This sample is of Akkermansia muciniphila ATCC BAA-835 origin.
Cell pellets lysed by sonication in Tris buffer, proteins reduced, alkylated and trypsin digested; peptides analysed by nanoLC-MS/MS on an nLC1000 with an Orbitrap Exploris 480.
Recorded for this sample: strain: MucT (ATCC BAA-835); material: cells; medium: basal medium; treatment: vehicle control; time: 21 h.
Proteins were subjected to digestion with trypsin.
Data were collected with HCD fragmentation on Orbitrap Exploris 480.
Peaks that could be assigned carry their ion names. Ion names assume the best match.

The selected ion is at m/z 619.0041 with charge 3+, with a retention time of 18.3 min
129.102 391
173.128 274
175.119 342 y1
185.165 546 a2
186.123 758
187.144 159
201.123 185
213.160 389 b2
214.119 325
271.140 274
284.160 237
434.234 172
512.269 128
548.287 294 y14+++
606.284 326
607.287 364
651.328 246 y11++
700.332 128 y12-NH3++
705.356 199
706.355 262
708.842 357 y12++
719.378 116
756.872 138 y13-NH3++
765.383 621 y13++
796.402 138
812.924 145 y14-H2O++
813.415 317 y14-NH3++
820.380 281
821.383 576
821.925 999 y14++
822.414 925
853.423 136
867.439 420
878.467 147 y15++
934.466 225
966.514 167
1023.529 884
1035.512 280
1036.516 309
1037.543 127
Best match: VIIIDQNTGREMPGRR
Certainty: 90%
Lower-ranked matches: none in contention
Mods: none; Error: +0.6 ppm; Matched intensity: 35%; Bond coverage: 6 of 15; Protein match: Protein translocase subunit SecA (secA, B2UPV6); Protein positions: 506-521; Species: Akkermansia muciniphila; Precursor neutral mass: 1853.990 Da; Residues the ladder does not order: Q6-R15
Likely interfering peptide: VTTLDVGDATSR [z=2] - b2 201.123, y4 434.234, y6 606.284, y7 705.356, y8 820.380